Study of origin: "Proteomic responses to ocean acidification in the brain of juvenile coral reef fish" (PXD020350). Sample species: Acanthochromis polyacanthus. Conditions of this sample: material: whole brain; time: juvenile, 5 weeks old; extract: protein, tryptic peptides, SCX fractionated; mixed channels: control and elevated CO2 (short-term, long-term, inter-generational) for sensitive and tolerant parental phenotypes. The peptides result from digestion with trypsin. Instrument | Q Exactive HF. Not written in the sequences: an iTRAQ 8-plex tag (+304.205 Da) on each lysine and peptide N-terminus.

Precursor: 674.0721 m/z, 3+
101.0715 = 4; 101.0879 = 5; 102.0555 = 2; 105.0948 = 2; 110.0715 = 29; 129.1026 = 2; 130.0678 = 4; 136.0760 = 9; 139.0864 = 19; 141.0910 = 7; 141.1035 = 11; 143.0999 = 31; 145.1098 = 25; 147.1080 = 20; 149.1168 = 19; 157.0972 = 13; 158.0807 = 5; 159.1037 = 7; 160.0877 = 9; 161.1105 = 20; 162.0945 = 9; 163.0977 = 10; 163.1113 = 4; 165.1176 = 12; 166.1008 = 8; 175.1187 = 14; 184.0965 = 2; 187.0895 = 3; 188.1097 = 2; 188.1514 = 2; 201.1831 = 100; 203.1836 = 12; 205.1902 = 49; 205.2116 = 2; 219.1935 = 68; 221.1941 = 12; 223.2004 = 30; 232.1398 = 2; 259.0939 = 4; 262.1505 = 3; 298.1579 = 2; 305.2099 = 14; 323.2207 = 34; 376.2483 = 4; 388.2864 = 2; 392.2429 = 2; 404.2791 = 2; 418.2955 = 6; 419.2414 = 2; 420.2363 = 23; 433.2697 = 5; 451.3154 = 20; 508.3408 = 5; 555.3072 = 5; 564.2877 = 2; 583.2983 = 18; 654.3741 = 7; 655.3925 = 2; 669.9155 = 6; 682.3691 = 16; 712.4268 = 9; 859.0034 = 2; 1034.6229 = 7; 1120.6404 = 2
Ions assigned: imm Y = 136.0760, cleaved tag = 305.2099, a1 = 392.2429, b1 = 420.2363, y1 = 451.3154, y2 = 508.3408, a2 = 555.3072, b2 = 583.2983, a3 = 654.3741, y7^2+ = 669.9155, b3 = 682.3691, y4 = 712.4268
What it could be:
  DYVPPKGFGK (prob. 99%)
PTMs: only the fixed ones | Intensity explained: 17% | Taxon: Acanthochromis polyacanthus | Order not shown by the fragments: P4-K6, G7-F8